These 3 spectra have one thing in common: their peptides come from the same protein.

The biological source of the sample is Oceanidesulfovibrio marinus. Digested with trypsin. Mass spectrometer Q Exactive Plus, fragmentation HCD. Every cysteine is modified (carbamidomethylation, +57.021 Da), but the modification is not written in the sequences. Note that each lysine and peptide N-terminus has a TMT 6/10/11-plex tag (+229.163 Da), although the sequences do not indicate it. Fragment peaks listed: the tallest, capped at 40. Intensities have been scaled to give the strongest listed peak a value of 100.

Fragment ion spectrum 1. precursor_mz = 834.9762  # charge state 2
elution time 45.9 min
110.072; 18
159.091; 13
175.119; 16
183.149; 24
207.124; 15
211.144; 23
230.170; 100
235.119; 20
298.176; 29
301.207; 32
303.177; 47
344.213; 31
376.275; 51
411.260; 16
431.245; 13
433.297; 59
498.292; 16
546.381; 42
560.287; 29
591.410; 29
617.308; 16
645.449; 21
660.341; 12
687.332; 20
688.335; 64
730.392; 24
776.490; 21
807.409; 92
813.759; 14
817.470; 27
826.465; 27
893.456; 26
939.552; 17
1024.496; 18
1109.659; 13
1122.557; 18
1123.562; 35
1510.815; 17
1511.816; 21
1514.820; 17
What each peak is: 230.17 whole tag, 433.30 y2, 376.28 y1, 546.38 y3, 1123.56 b8, 344.21 b1, 560.29 b3, 826.47 p-NH3++, 893.46 b6, 730.39 b5, 645.45 y4, 776.49 y5, 1024.50 b7, 939.55 y6, 617.31 b4, 431.25 b2, 1109.66 y8
Putative IDs:
  NSEGLYMVLGK (0.99)

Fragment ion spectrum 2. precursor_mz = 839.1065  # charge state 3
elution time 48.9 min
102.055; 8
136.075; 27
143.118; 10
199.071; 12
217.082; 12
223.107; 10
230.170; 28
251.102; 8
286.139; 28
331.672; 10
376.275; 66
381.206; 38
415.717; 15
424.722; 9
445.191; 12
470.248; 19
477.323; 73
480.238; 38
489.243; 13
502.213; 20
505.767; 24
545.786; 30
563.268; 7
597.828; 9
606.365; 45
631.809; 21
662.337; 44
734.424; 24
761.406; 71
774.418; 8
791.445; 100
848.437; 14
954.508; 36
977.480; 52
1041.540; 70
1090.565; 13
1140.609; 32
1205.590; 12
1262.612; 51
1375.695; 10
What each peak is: 791.45 y5, 477.32 y2, 761.41 b5, 1041.54 y7, 376.28 y1, 977.48 b7, 1262.61 b10, 606.37 y3, 662.34 b4, 954.51 y6, 1140.61 y8, 230.17 whole tag, 286.14 IDG internal, 136.08 imm. Y, 734.42 y4, 848.44 b6, 1090.57 b8, 199.07 SE-H2O internal, 445.19 SEID internal, 217.08 SE internal, 1205.59 b9, 223.11 SY-CO internal, 1375.70 b11, 102.06 imm. E, 251.10 SY internal, 774.42 y5-NH3, 563.27 b3
Putative IDs:
  DM[Oxidation]AVVSEIDGIVSYGQETK (0.99)

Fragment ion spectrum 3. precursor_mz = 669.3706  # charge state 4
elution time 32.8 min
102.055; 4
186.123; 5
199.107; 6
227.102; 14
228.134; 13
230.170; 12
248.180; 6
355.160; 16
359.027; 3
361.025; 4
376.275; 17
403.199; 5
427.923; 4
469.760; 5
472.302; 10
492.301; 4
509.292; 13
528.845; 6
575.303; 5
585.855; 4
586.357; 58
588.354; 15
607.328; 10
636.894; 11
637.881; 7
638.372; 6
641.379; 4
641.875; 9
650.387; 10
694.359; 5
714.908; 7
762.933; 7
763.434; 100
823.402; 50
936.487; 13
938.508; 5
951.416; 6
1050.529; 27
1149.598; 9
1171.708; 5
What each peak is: 763.43 y9++, 586.36 y6++, 823.40 b5, 1050.53 b7, 376.28 y1, 355.16 PEQ internal, 588.35 y3, 227.10 PE internal, 936.49 b6, 509.29 y9+++, 228.13 IN internal, 230.17 whole tag, 607.33 b3, 650.39 y7++, 641.88 y7-NH3++, 1149.60 b8, 714.91 y8++, 199.11 PE-CO internal, 694.36 b4, 1171.71 y6, 938.51 PEQPEK internal, 102.06 imm. E, 641.38 y7-H2O++, 492.30 b2
Putative IDs:
  YVDSEINVPEQPEKPDK (0.99)

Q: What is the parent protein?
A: DNA-directed RNA polymerase subunit beta' (rpoC, A0A6P1ZI03).

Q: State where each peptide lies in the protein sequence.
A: NSEGLYMVLGK (962-972), DMAVVSEIDGIVSYGQETK (1141-1159), YVDSEINVPEQPEKPDK (1354-1370).

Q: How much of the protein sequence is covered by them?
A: Coverage = 47/1384 residues = 3%.